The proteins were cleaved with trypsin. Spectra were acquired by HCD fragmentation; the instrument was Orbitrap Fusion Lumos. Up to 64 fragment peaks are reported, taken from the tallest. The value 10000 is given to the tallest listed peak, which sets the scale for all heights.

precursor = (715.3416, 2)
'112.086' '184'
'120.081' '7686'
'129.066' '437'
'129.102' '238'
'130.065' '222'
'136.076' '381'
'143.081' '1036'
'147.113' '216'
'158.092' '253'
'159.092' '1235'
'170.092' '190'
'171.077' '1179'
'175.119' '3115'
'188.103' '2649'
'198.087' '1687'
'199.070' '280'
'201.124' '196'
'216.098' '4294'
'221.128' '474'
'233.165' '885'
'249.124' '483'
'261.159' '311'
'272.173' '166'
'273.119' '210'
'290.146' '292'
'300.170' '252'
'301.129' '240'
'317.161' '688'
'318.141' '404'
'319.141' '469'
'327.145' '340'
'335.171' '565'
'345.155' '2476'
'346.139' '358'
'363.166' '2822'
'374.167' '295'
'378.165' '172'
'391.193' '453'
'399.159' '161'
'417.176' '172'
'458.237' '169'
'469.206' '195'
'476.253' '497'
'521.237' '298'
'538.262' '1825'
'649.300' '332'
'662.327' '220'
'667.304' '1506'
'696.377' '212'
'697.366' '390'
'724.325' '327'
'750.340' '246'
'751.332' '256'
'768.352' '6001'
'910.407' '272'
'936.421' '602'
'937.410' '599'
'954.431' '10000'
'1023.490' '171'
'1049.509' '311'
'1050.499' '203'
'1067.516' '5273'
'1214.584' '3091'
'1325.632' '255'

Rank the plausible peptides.
NTFLWTEFTDR - almost certain, 99%

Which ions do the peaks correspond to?
112.086 -> imm(R-NH3), 120.081 -> imm(F), 158.092 -> y1-NH3+, 159.092 -> imm(W), 175.119 -> y1+, 188.103 -> a2+, 198.087 -> b2-H2O+, 199.070 -> b2-NH3+, 216.098 -> b2+, 221.128 -> int(TF-CO), 233.165 -> int(FL-CO), 249.124 -> int(TF), 261.159 -> int(FL), 272.173 -> int(LW-CO), 273.119 -> y2-NH3+, 290.146 -> y2+, 300.170 -> int(LW), 335.171 -> a3+, 345.155 -> b3-H2O+, 346.139 -> b3-NH3+, 363.166 -> b3+, 374.167 -> y3-NH3+, 378.165 -> int(TEF), 391.193 -> y3+, 417.176 -> int(WTE), 458.237 -> b4-H2O+, 469.206 -> y7-NH3++, 476.253 -> b4+, 521.237 -> y4-NH3+, 538.262 -> y4+, 649.300 -> y5-H2O+, 662.327 -> b5+, 667.304 -> y5+, 750.340 -> y6-H2O+, 751.332 -> y6-NH3+, 768.352 -> y6+, 936.421 -> y7-H2O+, 937.410 -> y7-NH3+, 954.431 -> y7+, 1049.509 -> y8-H2O+, 1067.516 -> y8+, 1214.584 -> y9+